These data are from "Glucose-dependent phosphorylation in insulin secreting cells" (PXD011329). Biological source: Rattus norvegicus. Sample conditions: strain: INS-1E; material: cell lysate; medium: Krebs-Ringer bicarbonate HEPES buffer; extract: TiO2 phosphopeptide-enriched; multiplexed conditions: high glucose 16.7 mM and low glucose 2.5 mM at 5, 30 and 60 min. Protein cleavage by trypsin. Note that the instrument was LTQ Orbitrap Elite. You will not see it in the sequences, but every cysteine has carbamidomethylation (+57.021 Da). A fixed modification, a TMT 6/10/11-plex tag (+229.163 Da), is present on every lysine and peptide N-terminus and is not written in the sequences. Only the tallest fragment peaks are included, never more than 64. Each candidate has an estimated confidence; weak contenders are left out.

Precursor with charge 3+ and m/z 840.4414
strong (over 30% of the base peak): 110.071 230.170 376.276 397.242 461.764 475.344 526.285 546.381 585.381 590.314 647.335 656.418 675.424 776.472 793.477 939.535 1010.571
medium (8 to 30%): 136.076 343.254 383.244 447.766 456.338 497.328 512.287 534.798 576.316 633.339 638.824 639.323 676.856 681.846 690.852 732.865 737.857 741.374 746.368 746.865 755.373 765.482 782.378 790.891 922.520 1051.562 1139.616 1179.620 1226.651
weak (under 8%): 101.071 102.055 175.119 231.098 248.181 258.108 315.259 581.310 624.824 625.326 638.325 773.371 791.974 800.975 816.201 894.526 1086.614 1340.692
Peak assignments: 376.276 (y1), 475.344 (y2), 546.381 (y3), 675.424 (y4), 776.472 (y5), 939.535 (y6), 1010.571 (y7), 1139.616 (y8), 1226.651 (y9), 1340.692 (y10), 343.254 (b1), 456.338 (b2), 585.381 (b3), 656.418 (b4), 793.477 (b5), 397.242 (b5 2+), 922.520 (b6), 461.764 (b6 2+), 1051.562 (b7), 526.285 (b7 2+), 1179.620 (b8), 590.314 (b8 2+), 647.335 (b9 2+), 690.852 (b10 2+), 755.373 (b11 2+), 790.891 (b12 2+), 581.310 (b8-H2O 2+), 638.325 (b9-H2O 2+), 638.824 (b9-NH3 2+), 681.846 (b10-H2O 2+), 746.368 (b11-H2O 2+), 746.865 (b11-NH3 2+), 782.378 (b12-NH3 2+), 315.259 (a1), 765.482 (a5), 894.526 (a6), 231.098 (int(TE)), 258.108 (int(EQ)), 101.071 (imm Q), 102.055 (imm E), 110.071 (imm H), 136.076 (imm Y), 230.170 (cleaved tag), 639.323 (b9-NH3 2+ iso1)
Leading candidate: LLEAHEEQNSEAYTEAVK (confidence 0.99)
Molecular formula: C104[13C]8H177N25[15N]2O38
Monoisotopic mass: 2518.2957 Da
Mass error: +2.6 ppm
Bonds covered: 17 of 17
Source protein: Beta-soluble NSF attachment protein (Napb, P85969)
Position in protein: 246-263
Organism: Rattus norvegicus
Observed mass: 2518.302 Da
Order taken from the database: none